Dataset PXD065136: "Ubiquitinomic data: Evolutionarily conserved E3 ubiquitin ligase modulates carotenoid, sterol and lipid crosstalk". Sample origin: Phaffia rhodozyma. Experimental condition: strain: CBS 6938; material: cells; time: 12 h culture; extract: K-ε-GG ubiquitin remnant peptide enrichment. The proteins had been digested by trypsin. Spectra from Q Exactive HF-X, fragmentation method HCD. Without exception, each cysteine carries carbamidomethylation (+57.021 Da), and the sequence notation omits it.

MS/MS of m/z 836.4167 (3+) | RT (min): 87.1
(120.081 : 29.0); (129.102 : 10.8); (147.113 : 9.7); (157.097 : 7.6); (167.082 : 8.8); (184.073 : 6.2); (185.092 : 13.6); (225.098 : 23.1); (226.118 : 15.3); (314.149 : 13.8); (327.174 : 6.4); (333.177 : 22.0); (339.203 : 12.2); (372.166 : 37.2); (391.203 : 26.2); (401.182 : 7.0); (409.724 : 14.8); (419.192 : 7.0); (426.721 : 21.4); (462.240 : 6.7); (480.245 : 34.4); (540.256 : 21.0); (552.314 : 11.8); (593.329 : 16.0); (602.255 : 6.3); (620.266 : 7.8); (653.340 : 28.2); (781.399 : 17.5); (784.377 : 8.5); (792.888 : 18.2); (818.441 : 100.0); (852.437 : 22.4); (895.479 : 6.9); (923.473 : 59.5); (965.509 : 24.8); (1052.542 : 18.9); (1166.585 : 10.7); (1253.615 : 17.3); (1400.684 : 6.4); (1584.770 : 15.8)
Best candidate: SHFPAIQAAPSFSNSFPQIFGEK
Estimated confidence: 0.99
Elemental formula: C117H167N29O33
Calculated monoisotopic mass: 2506.2281 Da
Precursor mass error: +0.1 ppm
Explained intensity: 96%
Backbone bonds with an ion: 17 of 22
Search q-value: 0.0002
Source protein: Tryptophan--tRNA ligase, cytoplasmic (A0A0F7SF81)
Position in protein: 410-432
Organism: Phaffia rhodozyma
Order not fixed by the main ion series: S1-H2, P4-A5, P10-S11, P17-Q18, G21-E22
Explained peaks:
120.081: immonium F
129.102: y1-18
147.113: y1
157.097: int. PS-28
167.082: int. PS-18
185.092: int. PS
225.098: b2
226.118: int. PQ
327.174: b6^2
333.177: y3
339.203: int. PQI
372.166: b3
391.203: b7^2
409.724: y7^2
419.192: int. PSFS
426.721: b8^2
462.240: b9^2
480.245: y4
540.256: b5
552.314: int. PAIQAA
593.329: y5
620.266: int. PSFSNS
653.340: b6
781.399: b7
784.377: y14-17^2
792.888: y14^2
818.441: y7
852.437: b8
895.479: a9
923.473: b9
965.509: y8
1052.542: y9
1166.585: y10
1253.615: y11
1400.684: y12
1584.770: y14